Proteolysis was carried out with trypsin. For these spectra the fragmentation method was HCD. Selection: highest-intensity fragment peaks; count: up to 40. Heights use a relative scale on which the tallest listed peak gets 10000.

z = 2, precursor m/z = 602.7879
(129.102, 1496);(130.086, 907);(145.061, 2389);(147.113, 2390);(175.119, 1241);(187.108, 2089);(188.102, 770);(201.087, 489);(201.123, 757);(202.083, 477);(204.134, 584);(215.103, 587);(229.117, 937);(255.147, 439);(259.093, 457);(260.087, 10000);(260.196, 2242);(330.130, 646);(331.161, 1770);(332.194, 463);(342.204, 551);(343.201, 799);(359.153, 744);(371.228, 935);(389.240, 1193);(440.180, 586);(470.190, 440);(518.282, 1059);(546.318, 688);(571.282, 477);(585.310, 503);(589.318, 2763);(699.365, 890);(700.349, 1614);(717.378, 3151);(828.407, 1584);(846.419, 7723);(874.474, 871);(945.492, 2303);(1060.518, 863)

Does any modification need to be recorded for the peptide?
The answer is no.

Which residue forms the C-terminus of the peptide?
K, that is, lysine.

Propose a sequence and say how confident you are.
1. SGDVEQAEEIK 99%

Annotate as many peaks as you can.
260.09 -> b3, 846.42 -> y7, 717.38 -> y6, 589.32 -> y5, 147.11 -> y1, 145.06 -> b2, 945.49 -> y8, 260.20 -> y2, 187.11 -> internal DV-CO, 331.16 -> a4, 700.35 -> y6-NH3, 828.41 -> y7-H2O, 129.10 -> y1-H2O, 389.24 -> y3, 518.28 -> y4, 229.12 -> internal VE, 371.23 -> y3-H2O, 130.09 -> y1-NH3, 699.37 -> y6-H2O, 1060.52 -> y9, 201.12 -> internal VE-CO, 359.15 -> b4, 330.13 -> internal AEE, 215.10 -> internal DV, 201.09 -> internal AE, 259.09 -> internal EE, 470.19 -> b5-H2O

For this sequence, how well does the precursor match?
The calculated value is m/z 602.7882, and the resulting error is -0.6 ppm.

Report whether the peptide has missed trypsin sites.
Missed sites: 0.

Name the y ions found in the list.
y1, y2, y3, y4, y5, y6, y7, y8 and y9.